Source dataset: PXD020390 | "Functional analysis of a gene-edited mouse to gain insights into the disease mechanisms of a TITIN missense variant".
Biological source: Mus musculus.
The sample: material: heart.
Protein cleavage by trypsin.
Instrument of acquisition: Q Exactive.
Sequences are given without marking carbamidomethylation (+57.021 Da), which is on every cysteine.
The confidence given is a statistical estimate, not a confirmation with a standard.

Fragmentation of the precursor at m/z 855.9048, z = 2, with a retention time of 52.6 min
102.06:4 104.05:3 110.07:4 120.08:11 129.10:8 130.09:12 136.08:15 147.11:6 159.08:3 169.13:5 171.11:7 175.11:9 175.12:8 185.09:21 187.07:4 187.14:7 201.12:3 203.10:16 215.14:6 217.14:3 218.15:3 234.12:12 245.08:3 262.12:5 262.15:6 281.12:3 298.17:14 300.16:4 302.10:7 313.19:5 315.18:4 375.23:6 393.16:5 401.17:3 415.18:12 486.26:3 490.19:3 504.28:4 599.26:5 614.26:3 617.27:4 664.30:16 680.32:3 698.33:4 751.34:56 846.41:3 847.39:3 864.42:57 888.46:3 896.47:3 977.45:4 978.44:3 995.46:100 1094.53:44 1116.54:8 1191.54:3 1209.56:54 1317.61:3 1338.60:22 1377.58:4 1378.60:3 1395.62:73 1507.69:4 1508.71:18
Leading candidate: TTLGEDVMLSCELSR [99%]
Modified residues: only the fixed ones
Formula: C69H119N19O27S2
Precursor mass error: -0.8 ppm
Protein match: Obscurin (Obscn, A2AAJ9)
Protein's organism: Mus musculus
Measured neutral mass: 1709.795 Da
Stretches of unproven order: none
Ions assigned:
  102.06 immonium E
  104.05 immonium M
  159.08 int(GE-CO)
  171.11 int(LG)
  175.11 a(2)
  175.12 y(1)
  185.09 b(2)-H2O
  187.07 int(GE)
  187.14 int(TL-CO)
  201.12 int(LS)
  203.10 b(2)
  215.14 int(TL)
  245.08 int(ED)
  262.15 y(2)
  298.17 b(3)-H2O
  302.10 int(GED)
  375.23 y(3)
  401.17 int(GEDV)
  415.18 int(LGED)
  490.19 int(LSCE)
  504.28 y(4)
  599.26 b(6)-H2O
  617.27 b(6)
  664.30 y(5)
  751.34 y(6)
  846.41 y(7)-H2O
  847.39 b(8)
  864.42 y(7)
  977.45 y(8)-H2O
  978.44 y(8)-NH3
  995.46 y(8)
  1094.53 y(9)
  1191.54 y(10)-H2O
  1209.56 y(10)
  1338.60 y(11)
  1378.60 y(12)-NH3
  1395.62 y(12)
  1508.71 y(13)